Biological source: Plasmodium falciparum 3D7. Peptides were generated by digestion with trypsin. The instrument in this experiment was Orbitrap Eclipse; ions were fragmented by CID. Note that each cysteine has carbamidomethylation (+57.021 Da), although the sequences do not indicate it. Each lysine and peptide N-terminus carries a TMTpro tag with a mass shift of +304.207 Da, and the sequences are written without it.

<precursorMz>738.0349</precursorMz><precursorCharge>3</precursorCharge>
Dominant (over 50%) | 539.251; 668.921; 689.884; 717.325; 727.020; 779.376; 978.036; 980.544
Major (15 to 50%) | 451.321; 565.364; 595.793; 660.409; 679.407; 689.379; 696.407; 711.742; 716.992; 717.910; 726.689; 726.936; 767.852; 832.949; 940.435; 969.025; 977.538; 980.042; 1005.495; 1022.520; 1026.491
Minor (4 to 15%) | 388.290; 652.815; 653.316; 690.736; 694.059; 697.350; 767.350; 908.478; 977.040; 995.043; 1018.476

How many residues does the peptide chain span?
The peptide is 13 residues long.

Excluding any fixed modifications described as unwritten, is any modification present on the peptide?
None to report.

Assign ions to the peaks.
451.321 (y1), 565.364 (y2), 679.407 (y3), 908.478 (y5), 1022.520 (y6), 697.350 (b3), 940.435 (b5), 539.251 (b6++), 595.793 (b7++), 652.815 (b8++), 767.350 (b10++), 1005.495 (y6-NH3), 653.316 (b8++ iso1), 767.852 (b10++ iso1)

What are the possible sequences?
YNDNEHINNDNNK, near certain

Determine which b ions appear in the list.
b3, b5, b6, b7, b8 and b10.